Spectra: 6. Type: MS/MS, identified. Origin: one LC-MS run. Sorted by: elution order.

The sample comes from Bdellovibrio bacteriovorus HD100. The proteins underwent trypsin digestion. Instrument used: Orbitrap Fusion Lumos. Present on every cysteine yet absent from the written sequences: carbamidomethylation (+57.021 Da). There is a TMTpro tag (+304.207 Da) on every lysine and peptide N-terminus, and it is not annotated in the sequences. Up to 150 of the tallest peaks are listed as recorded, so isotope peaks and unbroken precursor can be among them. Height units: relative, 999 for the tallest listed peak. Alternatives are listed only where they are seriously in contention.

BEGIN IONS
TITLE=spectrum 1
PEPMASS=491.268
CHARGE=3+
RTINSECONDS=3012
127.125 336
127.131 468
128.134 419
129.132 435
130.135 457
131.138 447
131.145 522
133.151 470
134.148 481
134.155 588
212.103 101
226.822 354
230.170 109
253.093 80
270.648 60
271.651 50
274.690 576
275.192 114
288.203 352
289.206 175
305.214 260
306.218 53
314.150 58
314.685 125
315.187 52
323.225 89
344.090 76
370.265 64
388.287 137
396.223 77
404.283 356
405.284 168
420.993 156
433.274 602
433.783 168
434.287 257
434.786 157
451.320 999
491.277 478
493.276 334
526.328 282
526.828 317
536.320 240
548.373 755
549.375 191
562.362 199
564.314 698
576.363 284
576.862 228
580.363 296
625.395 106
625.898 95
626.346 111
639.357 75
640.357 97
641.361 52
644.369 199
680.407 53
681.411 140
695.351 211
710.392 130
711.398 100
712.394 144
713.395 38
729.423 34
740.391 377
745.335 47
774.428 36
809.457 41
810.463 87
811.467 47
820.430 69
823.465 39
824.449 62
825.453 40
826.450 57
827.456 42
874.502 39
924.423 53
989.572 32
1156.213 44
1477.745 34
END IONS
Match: MGAMNDPK (prob. 0.95)
Formula: C50[13C]14H108N12[15N]4O18S2 | Theoretical neutral mass: 1470.7820 Da | Source protein: Putative signal peptide protein containing LysM motif (Bd2473, Q6MKC8) | Protein's organism: Bdellovibrio bacteriovorus
Labelled peaks:
ion	m/z
reporter ion	127.125
reporter ion	127.131
reporter ion	128.134
reporter ion	129.132
reporter ion	130.135
reporter ion	131.138
reporter ion	131.145
reporter ion	133.151
reporter ion	134.148
reporter ion	134.155
y2^2	274.690
y2^2 iso1	275.192
whole tag	305.214
whole tag iso1	306.218
y1	451.320
b2	493.276
a3	536.320
y2	548.373
y2 iso1	549.375
b3	564.314
b4	695.351
b6	924.423

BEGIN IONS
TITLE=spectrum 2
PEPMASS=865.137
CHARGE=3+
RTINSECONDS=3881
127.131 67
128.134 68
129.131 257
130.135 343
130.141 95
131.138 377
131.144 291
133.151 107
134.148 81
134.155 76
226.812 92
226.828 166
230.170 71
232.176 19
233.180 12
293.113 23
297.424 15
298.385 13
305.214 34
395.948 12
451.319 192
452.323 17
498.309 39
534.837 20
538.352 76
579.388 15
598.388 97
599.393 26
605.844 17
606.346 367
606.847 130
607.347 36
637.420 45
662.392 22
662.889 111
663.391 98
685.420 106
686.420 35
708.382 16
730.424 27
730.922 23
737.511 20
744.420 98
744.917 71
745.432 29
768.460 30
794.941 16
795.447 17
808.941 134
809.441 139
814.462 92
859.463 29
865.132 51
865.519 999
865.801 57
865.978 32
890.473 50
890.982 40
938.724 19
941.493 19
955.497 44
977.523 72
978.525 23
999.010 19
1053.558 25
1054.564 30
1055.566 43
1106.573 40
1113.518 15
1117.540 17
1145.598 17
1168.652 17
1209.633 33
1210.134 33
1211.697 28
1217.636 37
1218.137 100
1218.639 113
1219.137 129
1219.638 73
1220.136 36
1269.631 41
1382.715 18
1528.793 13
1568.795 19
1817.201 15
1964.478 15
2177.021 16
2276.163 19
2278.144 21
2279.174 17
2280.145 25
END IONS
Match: KNGSTDIYEYESFK (prob. 0.99)
Formula: C99[13C]21H184N20[15N]6O36 | Theoretical neutral mass: 2592.3893 Da | Source protein: Lipoprotein (Bd3489, Q6MHQ1) | Protein's organism: Bdellovibrio bacteriovorus
Labelled peaks:
ion	m/z
reporter ion	127.131
reporter ion	128.134
reporter ion	129.131
reporter ion	130.135
reporter ion	130.141
reporter ion	131.138
reporter ion	131.144
reporter ion	133.151
reporter ion	134.148
reporter ion	134.155
internal YE	293.113
whole tag	305.214
y1	451.319
y1 iso1	452.323
b4^2	498.309
y2	598.388
y2 iso1	599.393
b6^2	606.346
b6^2 iso1	606.847
b6^2 iso2	607.347
b7^2	662.889
b7^2 iso1	663.391
y3	685.420
y3 iso1	686.420
b1	737.511
b8^2	744.420
b8^2 iso1	744.917
b9^2	808.941
b9^2 iso1	809.441
y4	814.462
parent-17^3	859.463
parent^3	865.132
b10^2	890.473
b10^2 iso1	890.982
y5	977.523
y5 iso1	978.525
y6	1106.573
b6	1211.697
y7	1269.631
y8	1382.715

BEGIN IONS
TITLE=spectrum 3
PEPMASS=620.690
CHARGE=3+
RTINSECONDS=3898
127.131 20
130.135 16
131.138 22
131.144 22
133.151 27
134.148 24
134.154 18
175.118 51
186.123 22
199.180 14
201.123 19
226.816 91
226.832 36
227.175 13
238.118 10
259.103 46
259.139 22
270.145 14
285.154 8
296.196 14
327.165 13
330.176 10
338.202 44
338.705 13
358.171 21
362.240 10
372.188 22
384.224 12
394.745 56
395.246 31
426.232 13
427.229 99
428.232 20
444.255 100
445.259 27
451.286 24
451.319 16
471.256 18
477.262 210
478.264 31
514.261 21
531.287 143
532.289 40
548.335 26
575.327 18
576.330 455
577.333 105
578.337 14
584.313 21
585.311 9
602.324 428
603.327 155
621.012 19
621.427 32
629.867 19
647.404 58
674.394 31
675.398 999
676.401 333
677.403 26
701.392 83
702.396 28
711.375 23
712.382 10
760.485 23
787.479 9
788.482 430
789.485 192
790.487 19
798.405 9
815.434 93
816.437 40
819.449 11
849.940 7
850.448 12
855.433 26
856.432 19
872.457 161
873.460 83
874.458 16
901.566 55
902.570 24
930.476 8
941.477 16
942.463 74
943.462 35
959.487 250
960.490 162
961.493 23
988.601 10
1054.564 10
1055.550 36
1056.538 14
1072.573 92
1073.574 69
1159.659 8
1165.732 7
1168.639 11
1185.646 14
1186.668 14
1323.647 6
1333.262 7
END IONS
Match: GDVVILSGNVASPATR (prob. 0.99)
Formula: C74[13C]7H139N21[15N]2O26 | Theoretical neutral mass: 1859.0437 Da | Source protein: Molybdopterin oxidoreductase, iron-sulfur binding subunit (hmoA, Q6MML9) | Protein's organism: Bdellovibrio bacteriovorus
Labelled peaks:
ion	m/z
reporter ion	127.131
reporter ion	130.135
reporter ion	131.138
reporter ion	131.144
reporter ion	133.151
reporter ion	134.148
reporter ion	134.154
y1	175.118
internal IL-28	199.180
internal LS	201.123
internal IL	227.175
internal SGN	259.103
y2-17	259.139
internal PAT	270.145
internal NVA	285.154
internal ASPA	327.165
y3-17	330.176
internal SGNV	358.171
internal LSGN	372.188
y4-17	427.229
y4-17 iso1	428.232
y4	444.255
y4 iso1	445.259
b2	477.262
b2 iso1	478.264
y5-17	514.261
y5	531.287
y5 iso1	532.289
a3	548.335
b3	576.330
b3 iso1	577.333
b3 iso2	578.337
y6-18	584.313
y6	602.324
y6 iso1	603.327
a4	647.404
b4	675.398
b4 iso1	676.401
b4 iso2	677.403
y7	701.392
y7 iso1	702.396
a5	760.485
b5	788.482
b5 iso1	789.485
b5 iso2	790.487
y8-17	798.405
y8	815.434
y8 iso1	816.437
y9-17	855.433
y9-17 iso1	856.432
y9	872.457
y9 iso1	873.460
y9 iso2	874.458
b6	901.566
b6 iso1	902.570
y10-18	941.477
y10-17	942.463
y10-17 iso1	943.462
y10	959.487
y10 iso1	960.490
y10 iso2	961.493
b7	988.601
y11-18	1054.564
y11-17	1055.550
y11	1072.573
y11 iso1	1073.574
b9	1159.659
y12-17	1168.639
y12	1185.646

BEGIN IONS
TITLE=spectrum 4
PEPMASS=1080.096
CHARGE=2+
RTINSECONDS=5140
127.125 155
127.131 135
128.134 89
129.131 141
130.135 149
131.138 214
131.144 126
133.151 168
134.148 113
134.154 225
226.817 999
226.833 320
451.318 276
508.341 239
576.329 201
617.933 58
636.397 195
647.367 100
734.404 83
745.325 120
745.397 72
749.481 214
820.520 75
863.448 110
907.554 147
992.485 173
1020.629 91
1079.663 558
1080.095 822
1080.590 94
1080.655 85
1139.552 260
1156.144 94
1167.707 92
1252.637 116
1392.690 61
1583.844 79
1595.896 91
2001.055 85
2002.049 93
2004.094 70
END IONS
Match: GVDASEEFLSALQGK (prob. 0.99)
Formula: C83[13C]14H157N19[15N]4O31 | Theoretical neutral mass: 2158.1767 Da | Source protein: GMP synthase [glutamine-hydrolyzing] (guaA, Q6MLD2) | Protein's organism: Bdellovibrio bacteriovorus
Labelled peaks:
ion	m/z
reporter ion	127.125
reporter ion	127.131
reporter ion	128.134
reporter ion	129.131
reporter ion	130.135
reporter ion	131.138
reporter ion	131.144
reporter ion	133.151
reporter ion	134.148
reporter ion	134.154
y1	451.318
y2	508.341
b3	576.329
y3	636.397
b4	647.367
b5	734.404
y4	749.481
y5	820.520
b6	863.448
y6	907.554
b7	992.485
y7	1020.629
parent^2	1080.095
parent^2 iso1	1080.590
b8	1139.552
y8	1167.707
b9	1252.637
b11-18	1392.690
y12	1583.844

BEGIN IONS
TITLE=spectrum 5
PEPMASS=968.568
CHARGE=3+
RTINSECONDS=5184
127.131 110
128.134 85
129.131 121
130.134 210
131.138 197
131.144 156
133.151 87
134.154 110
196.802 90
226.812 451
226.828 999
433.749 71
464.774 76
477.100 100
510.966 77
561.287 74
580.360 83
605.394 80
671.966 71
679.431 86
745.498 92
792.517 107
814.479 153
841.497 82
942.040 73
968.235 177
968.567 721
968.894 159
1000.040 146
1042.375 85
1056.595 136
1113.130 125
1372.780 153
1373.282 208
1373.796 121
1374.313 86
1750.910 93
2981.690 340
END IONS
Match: IATYEEALKGAQDIIVEK (prob. 0.90)
Formula: C113[13C]21H222N24[15N]6O39 | Theoretical neutral mass: 2902.6837 Da | Source protein: S1 motif domain-containing protein (Bd0954, Q6MPA5) | Protein's organism: Bdellovibrio bacteriovorus
Labelled peaks:
ion	m/z
reporter ion	127.131
reporter ion	128.134
reporter ion	129.131
reporter ion	130.134
reporter ion	131.138
reporter ion	131.144
reporter ion	133.151
reporter ion	134.154
y2	580.360
y3	679.431
y4	792.517
b9^2	814.479
parent^3	968.567
parent^3 iso1	968.894
b13^2	1000.040
b14^2	1056.595
b15^2	1113.130

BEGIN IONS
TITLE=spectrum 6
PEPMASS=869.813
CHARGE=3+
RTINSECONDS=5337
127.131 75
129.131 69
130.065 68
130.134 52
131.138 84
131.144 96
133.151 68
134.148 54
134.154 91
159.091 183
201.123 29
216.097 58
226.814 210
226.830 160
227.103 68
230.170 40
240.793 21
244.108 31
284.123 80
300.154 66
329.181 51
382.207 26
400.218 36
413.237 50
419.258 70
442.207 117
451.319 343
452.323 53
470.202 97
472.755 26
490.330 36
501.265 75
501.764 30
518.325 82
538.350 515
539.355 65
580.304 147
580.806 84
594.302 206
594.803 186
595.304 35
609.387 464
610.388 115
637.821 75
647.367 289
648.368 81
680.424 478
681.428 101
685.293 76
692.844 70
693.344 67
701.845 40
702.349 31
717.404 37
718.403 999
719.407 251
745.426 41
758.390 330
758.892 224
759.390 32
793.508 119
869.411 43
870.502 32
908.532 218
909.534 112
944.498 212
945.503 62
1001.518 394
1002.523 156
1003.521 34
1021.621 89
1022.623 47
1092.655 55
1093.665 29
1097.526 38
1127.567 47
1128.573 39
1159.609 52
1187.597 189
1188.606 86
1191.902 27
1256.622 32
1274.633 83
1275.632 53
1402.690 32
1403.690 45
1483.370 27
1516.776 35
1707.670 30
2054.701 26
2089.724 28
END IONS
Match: NVEAPEGWSQLAIDIAASK (prob. 0.99)
Formula: C104[13C]14H189N25[15N]4O36 | Theoretical neutral mass: 2606.4201 Da | Source protein: Vitamin B12-dependent ribonucleotide reductase (nrdJ, Q6MNP6) | Protein's organism: Bdellovibrio bacteriovorus
Labelled peaks:
ion	m/z
reporter ion	127.131
reporter ion	129.131
reporter ion	130.134
reporter ion	131.138
reporter ion	131.144
reporter ion	133.151
reporter ion	134.148
reporter ion	134.154
Imm-W	159.091
internal SQ	216.097
internal PE	227.103
internal GW	244.108
internal PEG	284.123
internal VEA	300.154
internal SQL	329.181
internal SQLA	400.218
internal LAID	413.237
b1	419.258
y1	451.319
y1 iso1	452.323
internal PEGW	470.202
a2	490.330
b2	518.325
y2	538.350
y2 iso1	539.355
y3	609.387
y3 iso1	610.388
b3	647.367
b3 iso1	648.368
y4	680.424
y4 iso1	681.428
internal PEGWSQ	685.293
b4	718.403
b4 iso1	719.407
y5	793.508
y6	908.532
y6 iso1	909.534
b6	944.498
b6 iso1	945.503
b7	1001.518
b7 iso1	1002.523
b7 iso2	1003.521
y7	1021.621
y7 iso1	1022.623
y8	1092.655
y8 iso1	1093.665
a8	1159.609
b8	1187.597
b8 iso1	1188.606
b9-18	1256.622
b9	1274.633
b9 iso1	1275.632
b10	1402.690
b10 iso1	1403.690